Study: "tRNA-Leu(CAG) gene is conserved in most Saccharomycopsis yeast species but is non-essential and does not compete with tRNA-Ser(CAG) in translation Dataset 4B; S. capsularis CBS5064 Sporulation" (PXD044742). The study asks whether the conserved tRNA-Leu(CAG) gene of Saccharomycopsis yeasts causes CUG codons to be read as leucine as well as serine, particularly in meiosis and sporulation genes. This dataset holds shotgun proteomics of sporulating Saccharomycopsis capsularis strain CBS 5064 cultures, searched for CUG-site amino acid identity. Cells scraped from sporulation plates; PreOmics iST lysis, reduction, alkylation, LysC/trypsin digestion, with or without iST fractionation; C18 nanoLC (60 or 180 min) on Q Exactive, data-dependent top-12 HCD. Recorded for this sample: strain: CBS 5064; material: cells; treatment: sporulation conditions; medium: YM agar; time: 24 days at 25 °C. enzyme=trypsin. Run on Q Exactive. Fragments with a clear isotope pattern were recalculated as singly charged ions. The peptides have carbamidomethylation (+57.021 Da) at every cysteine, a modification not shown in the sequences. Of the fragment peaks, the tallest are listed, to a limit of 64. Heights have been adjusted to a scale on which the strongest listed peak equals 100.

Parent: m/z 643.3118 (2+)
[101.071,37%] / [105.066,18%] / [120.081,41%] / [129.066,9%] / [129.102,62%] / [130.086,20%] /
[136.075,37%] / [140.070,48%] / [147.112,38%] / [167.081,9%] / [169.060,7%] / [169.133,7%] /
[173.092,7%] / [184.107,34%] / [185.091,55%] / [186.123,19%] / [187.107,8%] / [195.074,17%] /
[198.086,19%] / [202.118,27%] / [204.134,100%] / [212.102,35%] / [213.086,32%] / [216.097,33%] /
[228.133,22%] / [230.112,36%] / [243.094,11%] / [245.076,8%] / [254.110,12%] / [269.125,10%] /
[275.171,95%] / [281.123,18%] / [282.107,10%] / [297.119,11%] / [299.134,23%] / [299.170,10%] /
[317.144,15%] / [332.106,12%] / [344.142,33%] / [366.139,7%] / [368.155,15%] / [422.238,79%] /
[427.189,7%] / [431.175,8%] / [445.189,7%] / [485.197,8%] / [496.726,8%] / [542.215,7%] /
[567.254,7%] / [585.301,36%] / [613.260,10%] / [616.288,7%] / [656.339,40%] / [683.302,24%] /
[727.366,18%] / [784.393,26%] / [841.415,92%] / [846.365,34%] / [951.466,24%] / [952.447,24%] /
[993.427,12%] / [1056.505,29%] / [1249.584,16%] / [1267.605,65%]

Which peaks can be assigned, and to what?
{"147.11": "y1 +K", "204.13": "y2 +G", "275.17": "y3 +A", "422.24": "y4 +F", "585.30": "y5 +Y", "656.34": "y6 +A", "784.39": "y8 +GA", "841.42": "y9 +G", "1056.51": "y11 +SQ", "230.11": "b2 +QT", "317.14": "b3 +S", "129.10": "y1-18", "130.09": "y1-17", "186.12": "y2-18", "187.11": "y2-17", "952.45": "y10-17", "212.10": "b2-18", "213.09": "b2-17", "299.13": "b3-18", "427.19": "b4-18", "485.20": "b5-17", "542.22": "b6-17", "613.26": "b7-17", "683.30": "b8-18", "846.37": "b9-18", "101.07": "a1", "202.12": "a2", "129.07": "internal GA", "198.09": "internal SQ-18", "216.10": "internal SQ", "120.08": "immonium F", "136.08": "immonium Y"}

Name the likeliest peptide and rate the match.
QTSQGGAAYFAGK (0.99)

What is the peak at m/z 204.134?
m/z 204.134: y2, the last 2 residues (GK), charge 1+.

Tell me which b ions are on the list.
b2 and b3.

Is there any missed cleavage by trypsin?
No missed sites.

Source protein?
Fructose-bisphosphate aldolase (DASC09_045880, A0AAV5QQR6, Saccharomycopsis crataegensis), residues 61 to 73.